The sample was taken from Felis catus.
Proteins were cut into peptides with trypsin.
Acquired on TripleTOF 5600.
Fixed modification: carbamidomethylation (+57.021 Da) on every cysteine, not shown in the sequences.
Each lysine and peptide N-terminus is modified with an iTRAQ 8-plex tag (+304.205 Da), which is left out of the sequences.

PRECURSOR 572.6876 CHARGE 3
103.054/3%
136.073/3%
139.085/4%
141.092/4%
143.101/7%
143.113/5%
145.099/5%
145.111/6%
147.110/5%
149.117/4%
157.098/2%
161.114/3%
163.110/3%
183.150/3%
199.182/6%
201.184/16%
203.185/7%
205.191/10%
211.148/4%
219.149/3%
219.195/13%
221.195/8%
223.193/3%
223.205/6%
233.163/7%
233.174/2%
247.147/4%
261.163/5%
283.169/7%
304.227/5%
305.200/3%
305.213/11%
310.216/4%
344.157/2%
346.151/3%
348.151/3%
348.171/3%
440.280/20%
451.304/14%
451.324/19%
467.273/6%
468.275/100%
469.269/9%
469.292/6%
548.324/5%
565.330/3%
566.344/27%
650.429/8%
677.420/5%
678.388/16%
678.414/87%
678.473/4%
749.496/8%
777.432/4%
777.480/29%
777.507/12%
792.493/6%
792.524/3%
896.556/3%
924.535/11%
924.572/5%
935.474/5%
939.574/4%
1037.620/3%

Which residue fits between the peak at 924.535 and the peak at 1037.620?
A residue mass of 113.084, that of leucine or isoleucine (L/I), matches the observed gap of 113.085.

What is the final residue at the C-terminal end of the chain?
K (lysine).

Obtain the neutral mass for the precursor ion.
The expression (m/z − 1.00728) × 3 evaluates to 1715.041 Da.

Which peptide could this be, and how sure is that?
#1 YPLVFLLDK - 99%

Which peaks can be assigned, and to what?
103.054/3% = unknown
136.073/3% = unknown
139.085/4% = unknown
141.092/4% = unknown
143.101/7% = unknown
143.113/5% = unknown
145.099/5% = unknown
145.111/6% = unknown
147.110/5% = unknown
149.117/4% = unknown
157.098/2% = unknown
161.114/3% = unknown
163.110/3% = unknown
183.150/3% = unknown
199.182/6% = unknown
201.184/16% = unknown
203.185/7% = unknown
205.191/10% = unknown
211.148/4% = unknown
219.149/3% = unknown
219.195/13% = unknown
221.195/8% = unknown
223.193/3% = unknown
223.205/6% = unknown
233.163/7% = unknown
233.174/2% = unknown
247.147/4% = unknown
261.163/5% = unknown
283.169/7% = unknown
304.227/5% = unknown
305.200/3% = unknown
305.213/11% = whole tag
310.216/4% = unknown
344.157/2% = unknown
346.151/3% = unknown
348.151/3% = unknown
348.171/3% = unknown
440.280/20% = a1
451.304/14% = unknown
451.324/19% = y1
467.273/6% = unknown
468.275/100% = b1
469.269/9% = unknown
469.292/6% = unknown
548.324/5% = y2-H2O
565.330/3% = b2
566.344/27% = y2
650.429/8% = a3
677.420/5% = unknown
678.388/16% = unknown
678.414/87% = b3
678.473/4% = unknown
749.496/8% = unknown
777.432/4% = unknown
777.480/29% = b4
777.507/12% = unknown
792.493/6% = unknown
792.524/3% = y4
896.556/3% = a5
924.535/11% = b5
924.572/5% = unknown
935.474/5% = unknown
939.574/4% = y5
1037.620/3% = b6